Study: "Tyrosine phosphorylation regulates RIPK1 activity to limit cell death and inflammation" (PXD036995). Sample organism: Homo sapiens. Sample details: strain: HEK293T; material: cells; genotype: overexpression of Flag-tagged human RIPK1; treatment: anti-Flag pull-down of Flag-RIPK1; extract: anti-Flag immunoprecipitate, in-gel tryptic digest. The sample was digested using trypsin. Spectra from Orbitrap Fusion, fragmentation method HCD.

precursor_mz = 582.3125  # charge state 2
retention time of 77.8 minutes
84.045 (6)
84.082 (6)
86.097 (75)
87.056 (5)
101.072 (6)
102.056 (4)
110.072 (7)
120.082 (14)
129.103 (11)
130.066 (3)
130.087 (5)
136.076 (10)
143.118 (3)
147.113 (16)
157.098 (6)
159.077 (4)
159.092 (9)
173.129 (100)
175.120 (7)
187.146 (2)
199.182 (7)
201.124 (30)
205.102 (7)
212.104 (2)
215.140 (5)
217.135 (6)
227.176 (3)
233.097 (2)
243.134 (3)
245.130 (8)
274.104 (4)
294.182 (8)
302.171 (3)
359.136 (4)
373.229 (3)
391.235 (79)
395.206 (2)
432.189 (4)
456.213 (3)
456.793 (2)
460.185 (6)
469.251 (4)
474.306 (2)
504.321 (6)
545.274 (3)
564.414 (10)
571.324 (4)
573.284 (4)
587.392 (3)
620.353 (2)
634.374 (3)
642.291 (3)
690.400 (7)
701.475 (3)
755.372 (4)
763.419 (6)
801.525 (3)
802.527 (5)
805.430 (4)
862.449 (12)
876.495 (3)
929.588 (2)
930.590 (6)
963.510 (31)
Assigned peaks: {"a2+": 173.13, "y3+": 391.24, "imm L/I": 86.10, "b2+": 201.12, "y1+": 147.11, "imm F": 120.08, "y7+": 862.45, "y1-H2O+": 129.10, "imm W": 159.09, "int. PF": 245.13, "y2+": 294.18, "y5+": 690.40, "int. PF-CO": 217.14, "int. TGDW": 460.19, "y4+": 504.32, "imm K-NH3": 84.08, "y1-NH3+": 130.09, "int. LT": 215.14, "y6+": 805.43, "int. TGD": 274.10, "b7-H2O+": 755.37, "int. TG": 159.08, "int. GDW": 359.14, "b6-H2O+": 642.29, "b3+": 302.17, "b5-H2O+": 456.21, "int. LT-CO": 187.15}
Call: SLTGDWIPFK (99%)
Mass error: +7.0 ppm
Cleavages seen: 8 of 9
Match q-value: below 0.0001
Source protein: Tudor domain-containing protein 7 (TDRD7, Q8NHU6)
Protein positions: 33-42
Species: Homo sapiens
Order taken from the database: S1-L2